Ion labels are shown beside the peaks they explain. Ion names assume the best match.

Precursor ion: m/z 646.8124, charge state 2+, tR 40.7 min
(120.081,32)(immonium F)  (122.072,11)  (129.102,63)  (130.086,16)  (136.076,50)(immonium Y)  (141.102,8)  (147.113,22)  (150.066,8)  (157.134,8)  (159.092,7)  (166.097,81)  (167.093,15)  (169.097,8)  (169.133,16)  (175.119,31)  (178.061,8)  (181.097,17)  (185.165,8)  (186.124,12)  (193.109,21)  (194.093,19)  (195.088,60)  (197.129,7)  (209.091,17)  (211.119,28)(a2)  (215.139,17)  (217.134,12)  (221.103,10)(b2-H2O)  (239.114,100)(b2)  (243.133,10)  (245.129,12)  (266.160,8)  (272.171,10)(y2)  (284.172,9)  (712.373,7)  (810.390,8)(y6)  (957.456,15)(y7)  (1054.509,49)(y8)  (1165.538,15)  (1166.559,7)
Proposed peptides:
1) HTPFFNNYRP 0.85
2) something else 0.15
PTMs: none
Chemical formula: C61H81N17O15
Calculated mass: 1291.6098 Da
Error: +0.3 ppm
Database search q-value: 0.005
Neutral mass: 1291.610 Da
Cleavage: one end was not made by the enzyme

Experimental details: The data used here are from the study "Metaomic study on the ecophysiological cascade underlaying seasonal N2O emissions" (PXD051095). Recorded for this sample: organism: wastewater treatment plant microbial community; extract: total protein, tryptic peptides. The sample was digested using trypsin. Instrument used: Q Exactive Plus. Fragmentation used: HCD.